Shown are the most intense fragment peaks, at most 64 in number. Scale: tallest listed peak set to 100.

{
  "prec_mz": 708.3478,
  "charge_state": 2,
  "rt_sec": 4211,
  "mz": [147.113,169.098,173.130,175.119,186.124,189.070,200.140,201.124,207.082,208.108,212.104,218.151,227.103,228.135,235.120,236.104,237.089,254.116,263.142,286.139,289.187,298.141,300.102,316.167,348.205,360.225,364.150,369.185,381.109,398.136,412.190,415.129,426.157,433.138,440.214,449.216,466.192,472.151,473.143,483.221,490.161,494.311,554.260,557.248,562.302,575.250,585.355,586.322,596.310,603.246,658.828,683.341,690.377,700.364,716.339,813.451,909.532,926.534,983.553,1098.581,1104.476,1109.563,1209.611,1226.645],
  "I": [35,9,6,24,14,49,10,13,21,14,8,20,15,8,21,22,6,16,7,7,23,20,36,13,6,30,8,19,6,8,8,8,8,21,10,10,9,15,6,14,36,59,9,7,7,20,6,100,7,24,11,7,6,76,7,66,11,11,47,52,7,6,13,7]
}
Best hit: [Acetyl]-M[Oxidation]QDGLINPEAAAK
Probability: 90%
Not ruled out: none
Modified residues: acetylation on the N-terminus and oxidation on M1
Monoisotopic mass: 1414.6762 Da
Matched intensity: 63%
Bond coverage: 11 of 12
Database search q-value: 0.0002
Measured neutral mass: 1414.681 Da
Identified fragments: 586.322 y6 | 700.364 y7 | 813.451 y8 | 1098.581 y11 | 983.553 y10 | 300.102 b2-H2O | 490.161 b4 | 147.113 y1 | 360.225 y4 | 603.246 b5 | 289.187 y3 | 433.138 b3 | 575.250 a5 | 218.151 y2 | 298.141 int PEA | 254.116 b2-CH4SO | 472.151 b4-H2O | 227.103 int PE | 1209.611 y12-NH3 | 201.124 y2-NH3 | 926.534 y9 | 440.214 int PEAAA | 200.140 y2-H2O | 415.129 b3-H2O | 212.104 int NP | 228.135 int IN | 286.139 int DGL | 683.341 y7-NH3 | 1226.645 y12

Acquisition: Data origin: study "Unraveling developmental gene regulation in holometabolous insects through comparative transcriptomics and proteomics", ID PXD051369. Source organism: Bombyx mori. The sample: material: whole animal; time: pupa, day 3 post-pupation; stage: pupa. Proteins were cut into peptides with trypsin. The peptide ions were fragmented by HCD; the mass spectrometer was Orbitrap Exploris 480.